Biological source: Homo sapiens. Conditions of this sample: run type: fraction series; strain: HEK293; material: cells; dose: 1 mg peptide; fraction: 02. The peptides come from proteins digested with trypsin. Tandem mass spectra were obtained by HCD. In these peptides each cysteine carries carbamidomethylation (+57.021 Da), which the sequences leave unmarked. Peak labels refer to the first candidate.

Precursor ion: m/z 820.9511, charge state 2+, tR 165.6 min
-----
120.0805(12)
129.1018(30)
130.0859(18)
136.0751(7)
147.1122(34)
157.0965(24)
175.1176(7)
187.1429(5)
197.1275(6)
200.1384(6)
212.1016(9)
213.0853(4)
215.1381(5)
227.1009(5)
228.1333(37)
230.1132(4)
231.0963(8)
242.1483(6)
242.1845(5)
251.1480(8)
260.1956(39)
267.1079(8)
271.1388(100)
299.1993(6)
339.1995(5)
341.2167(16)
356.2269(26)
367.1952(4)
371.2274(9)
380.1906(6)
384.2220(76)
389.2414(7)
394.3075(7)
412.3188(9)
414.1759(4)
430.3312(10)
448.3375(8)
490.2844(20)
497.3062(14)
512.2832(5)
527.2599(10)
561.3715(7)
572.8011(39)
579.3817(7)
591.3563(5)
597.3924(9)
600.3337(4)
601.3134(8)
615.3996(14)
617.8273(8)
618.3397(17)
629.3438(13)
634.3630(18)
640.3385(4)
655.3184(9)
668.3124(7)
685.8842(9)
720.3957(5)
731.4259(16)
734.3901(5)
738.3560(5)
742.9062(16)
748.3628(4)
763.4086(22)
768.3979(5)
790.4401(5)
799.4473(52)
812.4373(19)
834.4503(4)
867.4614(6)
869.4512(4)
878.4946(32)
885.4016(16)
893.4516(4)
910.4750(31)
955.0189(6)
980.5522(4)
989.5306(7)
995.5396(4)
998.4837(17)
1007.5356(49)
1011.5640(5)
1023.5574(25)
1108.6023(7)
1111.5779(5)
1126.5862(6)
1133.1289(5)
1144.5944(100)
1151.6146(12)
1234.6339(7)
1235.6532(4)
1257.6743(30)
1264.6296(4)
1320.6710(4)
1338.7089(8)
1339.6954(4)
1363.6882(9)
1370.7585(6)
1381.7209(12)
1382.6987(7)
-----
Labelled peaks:
ion	m/z
y1	147.1122
y2	260.1956
y3	389.2414
y4	490.2844
y5	618.3397
y6	731.4259
y7	878.4946
y8	1007.5356
y9	1144.5944
y9^2+	572.8011
y10	1257.6743
y10^2+	629.3438
y11	1370.7585
y11^2+	685.8842
y12^2+	742.9062
b1	157.0965
b2	271.1388
b3	384.2220
b4	497.3062
b5	634.3630
b6	763.4086
b7	910.4750
b8	1023.5574
b8^2+	512.2832
b9	1151.6146
y1-NH3	130.0859
y2-H2O	242.1845
y3-H2O	371.2274
y5-H2O	600.3337
y5-NH3	601.3134
y8-H2O	989.5306
y9-H2O	1126.5862
y12-NH3^2+	734.3901
b3-NH3	367.1952
b7-NH3	893.4516
b10-H2O^2+	617.8273
b11-H2O	1363.6882
a1	129.1018
a3	356.2269
precursor-NH3^2+	812.4373
internal NL-CO	200.1384
internal QT-H2O	212.1016
internal TE-H2O	213.0853
internal NL	228.1333
internal QT	230.1132
internal TE	231.0963
internal LQ	242.1483
internal LH	251.1480
internal HE	267.1079
internal NLL	341.2167
internal LHE	380.1906
internal HEF	414.1759
internal LHEF	527.2599
immonium F	120.0805
Top candidate: (+43.01)-LNLLHEFLQTEIK
ID confidence: confident, 99%
Lower-ranked matches: none found
PTMs: carbamylation on the N-terminus; Bond coverage: 12 of 12; Taxon: Homo sapiens; Neutral mass: 1639.888 Da; Order not fixed by the main ion series: none